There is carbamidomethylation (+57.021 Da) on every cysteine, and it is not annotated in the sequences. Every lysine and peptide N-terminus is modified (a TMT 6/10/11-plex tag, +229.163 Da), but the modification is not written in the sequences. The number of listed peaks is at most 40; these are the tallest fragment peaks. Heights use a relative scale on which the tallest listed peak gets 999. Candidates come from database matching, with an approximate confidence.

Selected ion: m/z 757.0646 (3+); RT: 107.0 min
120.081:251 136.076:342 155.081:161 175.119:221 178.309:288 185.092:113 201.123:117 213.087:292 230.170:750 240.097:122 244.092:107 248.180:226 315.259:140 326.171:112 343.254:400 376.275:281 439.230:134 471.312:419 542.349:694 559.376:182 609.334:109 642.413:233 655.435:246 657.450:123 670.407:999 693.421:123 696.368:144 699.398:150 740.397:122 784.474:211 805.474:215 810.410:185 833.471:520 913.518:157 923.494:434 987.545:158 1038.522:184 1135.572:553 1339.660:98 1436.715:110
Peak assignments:
immonium F	120.081
immonium Y	136.076
internal PG	155.081
y1	175.119
internal PD-CO	185.092
internal VT	201.123
internal PD	213.087
intact tag	230.170
a1	315.259
internal PDL	326.171
b1	343.254
y3	439.230
b2	471.312
b3	542.349
y5	609.334
a4	642.413
b4	670.407
y6	696.368
a5	805.474
y7	810.410
b5	833.471
y8	923.494
b7	987.545
y9	1038.522
y10	1135.572
y12	1339.660
y13	1436.715
Suggested sequence: IQAQYPGFPDLNSAVTYR (confidence 99%)
Formula: C101[13C]4H158N25[15N]O30; Monoisotopic mass: 2268.1742 Da; Precursor error: -1.0 ppm; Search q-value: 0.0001; Precursor neutral mass: 2268.172 Da

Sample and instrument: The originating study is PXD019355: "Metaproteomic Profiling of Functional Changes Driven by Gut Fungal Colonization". Sample species: Mus musculus. Proteins were subjected to digestion with trypsin. Acquired on Orbitrap Fusion Lumos with HCD.